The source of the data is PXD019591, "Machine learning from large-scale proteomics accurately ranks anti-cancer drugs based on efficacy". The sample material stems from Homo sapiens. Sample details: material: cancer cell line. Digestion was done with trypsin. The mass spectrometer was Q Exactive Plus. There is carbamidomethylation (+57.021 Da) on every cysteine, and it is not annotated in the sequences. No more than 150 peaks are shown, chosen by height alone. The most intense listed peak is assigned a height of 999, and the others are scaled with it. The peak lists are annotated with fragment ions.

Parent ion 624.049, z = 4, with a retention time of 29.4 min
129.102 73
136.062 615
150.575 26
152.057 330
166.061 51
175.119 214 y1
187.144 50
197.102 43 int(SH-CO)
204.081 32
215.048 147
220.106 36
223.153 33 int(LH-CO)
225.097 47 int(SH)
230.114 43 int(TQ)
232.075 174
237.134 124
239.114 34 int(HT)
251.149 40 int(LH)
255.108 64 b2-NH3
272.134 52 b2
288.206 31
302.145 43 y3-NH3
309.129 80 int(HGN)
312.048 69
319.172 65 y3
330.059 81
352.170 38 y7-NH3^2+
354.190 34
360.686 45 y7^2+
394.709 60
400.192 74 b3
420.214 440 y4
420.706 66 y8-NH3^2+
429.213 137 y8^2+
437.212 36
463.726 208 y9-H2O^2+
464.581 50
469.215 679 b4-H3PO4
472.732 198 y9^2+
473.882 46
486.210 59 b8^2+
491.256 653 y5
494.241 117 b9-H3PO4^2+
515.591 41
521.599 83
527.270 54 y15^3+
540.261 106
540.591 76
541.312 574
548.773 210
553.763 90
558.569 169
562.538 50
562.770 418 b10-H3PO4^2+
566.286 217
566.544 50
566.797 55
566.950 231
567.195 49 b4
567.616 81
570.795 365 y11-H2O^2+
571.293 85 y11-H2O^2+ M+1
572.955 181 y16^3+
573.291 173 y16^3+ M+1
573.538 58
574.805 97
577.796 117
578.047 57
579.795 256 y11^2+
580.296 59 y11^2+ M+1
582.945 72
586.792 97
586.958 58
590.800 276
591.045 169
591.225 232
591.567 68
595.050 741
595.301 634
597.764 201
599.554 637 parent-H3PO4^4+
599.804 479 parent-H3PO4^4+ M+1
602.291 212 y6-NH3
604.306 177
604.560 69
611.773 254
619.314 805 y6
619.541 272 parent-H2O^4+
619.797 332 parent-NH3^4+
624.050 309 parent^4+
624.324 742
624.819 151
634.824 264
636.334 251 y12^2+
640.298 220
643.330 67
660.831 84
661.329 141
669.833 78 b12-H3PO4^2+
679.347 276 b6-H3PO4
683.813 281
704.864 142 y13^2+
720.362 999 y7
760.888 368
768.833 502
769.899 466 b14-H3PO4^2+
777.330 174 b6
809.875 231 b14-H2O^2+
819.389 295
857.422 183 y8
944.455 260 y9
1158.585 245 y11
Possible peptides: {"DRQS(+79.97)PLHGNHITISHTQATGSR": "almost certain"}
PTMs: phosphorylation on S4
Chemical formula: C99H162N37O37P
Theoretical neutral mass: 2492.1670 Da
Explained intensity: 52%
Backbone bonds with an ion: 17 of 21
Protein match: Glucocorticoid-induced transcript 1 protein (GLCCI1, Q86VQ1)
Organism: Homo sapiens